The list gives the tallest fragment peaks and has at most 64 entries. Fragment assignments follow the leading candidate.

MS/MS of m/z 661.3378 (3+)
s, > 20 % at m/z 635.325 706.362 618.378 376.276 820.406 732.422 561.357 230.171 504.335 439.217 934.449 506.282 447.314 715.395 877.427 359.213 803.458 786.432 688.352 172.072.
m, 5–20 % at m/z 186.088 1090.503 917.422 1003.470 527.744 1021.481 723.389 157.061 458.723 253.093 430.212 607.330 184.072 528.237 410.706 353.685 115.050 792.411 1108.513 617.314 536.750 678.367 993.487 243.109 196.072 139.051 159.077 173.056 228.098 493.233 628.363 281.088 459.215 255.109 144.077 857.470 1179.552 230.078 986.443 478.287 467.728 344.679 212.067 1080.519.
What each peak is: 376.28 [y1+ +K[+229.1629]], 447.31 [y2+ +A], 504.34 [y3+ +G], 561.36 [y4+ +G], 618.38 [y5+ +G], 732.42 [y6+ +N], 803.46 [y7+ +A], 359.21 [b1+ +[+229.1629]-E], 506.28 [b2+ +F], 635.33 [b3+ +E], 706.36 [b4+ +A], 820.41 [b5+ +N], 877.43 [b6+ +G], 934.45 [b7+ +G], 1021.48 [b8+ +S], 1108.51 [b9+ +S], 1179.55 [b10+ +A], 715.40 [y6-NH3+], 786.43 [y7-NH3+], 857.47 [y8-NH3+], 617.31 [b3-H2O+], 688.35 [b4-H2O+], 917.42 [b7-NH3+], 1003.47 [b8-H2O+], 1090.50 [b9-H2O+], 478.29 [a2+], 607.33 [a3+], 678.37 [a4+], 792.41 [a5+], 993.49 [a8+], 1080.52 [a9+], 115.05 [int. GG], 144.08 [int. NG-CO], 159.08 [int. SA], 172.07 [int. NG], 186.09 [int. AN], 243.11 [int. ANG], 230.17 [cleaved tag]
ID: [+229.1629]-EFEANGGSSAANGGGAK[+229.1629]
P(correct): 0.99
Mods: a TMT 6/10/11-plex tag on the N-terminus and a TMT 6/10/11-plex tag on K17
Chemical formula: C77[13C]8H134N22[15N]2O30
Theoretical neutral mass: 1980.9907 Da
Precursor mass error: +0.5 ppm
Matched intensity: 80%
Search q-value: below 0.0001
Protein's organism: Drosophila melanogaster
Precursor neutral mass: 1980.992 Da

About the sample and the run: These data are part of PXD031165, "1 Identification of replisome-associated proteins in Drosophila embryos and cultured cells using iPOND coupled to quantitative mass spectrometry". In terms of species, the sample is from Drosophila melanogaster. Recorded for this sample: extract: iPOND streptavidin pull-down of EdU-labelled nascent chromatin; multiplexed conditions: EdU pulse and thymidine chase replicates. Protein digestion was performed with trypsin. Fragmented using HCD.